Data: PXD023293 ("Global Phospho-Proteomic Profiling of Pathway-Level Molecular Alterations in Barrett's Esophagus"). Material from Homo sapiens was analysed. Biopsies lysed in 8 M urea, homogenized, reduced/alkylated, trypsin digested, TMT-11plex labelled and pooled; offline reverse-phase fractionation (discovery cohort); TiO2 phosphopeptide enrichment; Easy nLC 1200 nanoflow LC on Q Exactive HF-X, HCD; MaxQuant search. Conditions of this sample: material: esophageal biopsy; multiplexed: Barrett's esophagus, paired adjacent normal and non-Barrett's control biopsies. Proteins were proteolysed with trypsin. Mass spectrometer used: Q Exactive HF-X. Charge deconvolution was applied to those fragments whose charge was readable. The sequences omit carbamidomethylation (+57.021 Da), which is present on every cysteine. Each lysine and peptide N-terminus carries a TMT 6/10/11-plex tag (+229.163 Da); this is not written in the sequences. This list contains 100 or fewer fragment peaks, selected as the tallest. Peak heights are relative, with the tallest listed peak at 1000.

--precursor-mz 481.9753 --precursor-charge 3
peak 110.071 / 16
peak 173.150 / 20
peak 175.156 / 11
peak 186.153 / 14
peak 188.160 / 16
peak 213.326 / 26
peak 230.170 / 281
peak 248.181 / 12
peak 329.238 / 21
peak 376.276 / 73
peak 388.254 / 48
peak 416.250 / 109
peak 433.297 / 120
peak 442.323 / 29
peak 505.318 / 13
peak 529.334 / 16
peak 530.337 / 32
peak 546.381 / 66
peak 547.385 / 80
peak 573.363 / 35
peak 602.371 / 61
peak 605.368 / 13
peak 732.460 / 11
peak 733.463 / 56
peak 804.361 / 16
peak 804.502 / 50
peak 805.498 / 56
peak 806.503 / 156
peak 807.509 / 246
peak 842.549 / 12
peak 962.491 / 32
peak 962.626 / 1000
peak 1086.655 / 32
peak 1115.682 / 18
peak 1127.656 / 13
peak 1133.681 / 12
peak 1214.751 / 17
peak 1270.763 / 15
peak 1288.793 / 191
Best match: VLMLRPEK, 0.90
Modifications: only the fixed ones
Formula: C60[13C]8H120N14[15N]2O15S
Monoisotopic mass: 1442.9049 Da
Precursor error: -0.6 ppm
Explained intensity: 18%
Backbone bonds with an ion: 6 of 7
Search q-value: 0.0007
Observed mass: 1442.904 Da
Order not fixed by the main ion series: L4-R5
Marked peaks: 230.170 cleaved tag, 376.276 y1, 602.371 y3, 573.363 b3, 442.323 b2, 329.238 b1, 1115.682 y7, 505.318 y2, 842.549 b5